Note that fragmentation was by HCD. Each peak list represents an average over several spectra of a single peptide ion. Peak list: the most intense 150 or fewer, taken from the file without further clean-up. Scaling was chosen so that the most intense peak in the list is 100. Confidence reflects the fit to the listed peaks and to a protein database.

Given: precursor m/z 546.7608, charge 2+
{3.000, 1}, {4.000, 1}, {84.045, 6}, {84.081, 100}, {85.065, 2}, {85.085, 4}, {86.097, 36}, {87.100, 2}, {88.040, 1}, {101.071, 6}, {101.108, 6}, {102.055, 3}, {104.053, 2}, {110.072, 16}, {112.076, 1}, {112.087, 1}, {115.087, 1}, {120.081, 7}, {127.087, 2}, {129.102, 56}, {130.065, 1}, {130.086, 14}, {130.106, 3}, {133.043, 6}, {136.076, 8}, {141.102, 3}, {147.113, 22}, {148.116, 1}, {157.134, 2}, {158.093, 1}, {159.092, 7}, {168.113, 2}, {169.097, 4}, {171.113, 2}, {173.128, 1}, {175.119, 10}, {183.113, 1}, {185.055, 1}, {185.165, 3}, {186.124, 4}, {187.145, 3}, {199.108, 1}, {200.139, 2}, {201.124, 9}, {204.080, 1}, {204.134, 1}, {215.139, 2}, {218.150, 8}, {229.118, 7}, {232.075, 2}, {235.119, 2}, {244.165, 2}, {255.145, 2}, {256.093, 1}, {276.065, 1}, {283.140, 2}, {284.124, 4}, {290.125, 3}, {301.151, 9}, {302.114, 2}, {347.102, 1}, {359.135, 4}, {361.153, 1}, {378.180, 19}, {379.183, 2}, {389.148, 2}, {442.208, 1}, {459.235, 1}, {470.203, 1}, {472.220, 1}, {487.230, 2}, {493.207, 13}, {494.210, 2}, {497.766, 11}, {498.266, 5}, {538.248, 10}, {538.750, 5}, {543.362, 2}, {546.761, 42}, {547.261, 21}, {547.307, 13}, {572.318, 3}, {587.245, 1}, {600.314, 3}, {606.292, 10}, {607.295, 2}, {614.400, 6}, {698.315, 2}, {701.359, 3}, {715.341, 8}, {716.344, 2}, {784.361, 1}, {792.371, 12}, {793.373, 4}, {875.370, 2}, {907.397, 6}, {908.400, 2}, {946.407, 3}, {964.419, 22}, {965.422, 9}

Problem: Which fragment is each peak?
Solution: 147.113 y1 +K | 218.150 y2 +A | 378.180 y3 +C(cam) | 493.207 y4 +D | 606.292 y5 +L | 792.371 y6 +W | 907.397 y7 +D | 964.419 y8 +G | 186.124 b2 +KG | 301.151 b3 +D | 487.230 b4 +W | 600.314 b5 +L | 715.341 b6 +D | 875.370 b7 +C(cam) | 946.407 b8 +A | 129.102 y1-H2O | 130.086 y1-NH3 | 200.139 y2-H2O | 201.124 y2-NH3 | 361.153 y3-NH3 | 168.113 b2-H2O | 169.097 b2-NH3 | 283.140 b3-H2O | 284.124 b3-NH3 | 470.203 b4-NH3 | 698.315 b6-NH3 | 101.108 a1 | 459.235 a4 | 572.318 a5 | 538.248 precursor-NH3 2+ | 546.761 precursor 2+ | 204.080 C(cam)A-CO internal | 229.118 LD internal | 232.075 C(cam)A internal | 276.065 DC(cam) internal | 302.114 DW internal | 347.102 DC(cam)A internal | 359.135 GDW internal | 389.148 LDC(cam) internal | 472.220 GDWL internal | 84.081 imm(K-NH3) | 86.097 imm(L/I) | 88.040 imm(D) | 133.043 imm(C(cam)) | 159.092 imm(W) | 85.085 imm(K-NH3) isotope | 87.100 imm(L/I) isotope | 130.106 y1-H2O isotope | 148.116 y1 isotope | 379.183 y3 isotope | 494.210 y4 isotope | 538.750 precursor-NH3 2+ isotope | 547.261 precursor 2+ isotope | 607.295 y5 isotope | 716.344 b6 isotope | 793.373 y6 isotope | 908.400 y7 isotope | 965.422 y8 isotope

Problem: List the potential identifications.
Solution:
* KGDWLDC(cam)AK - 0.99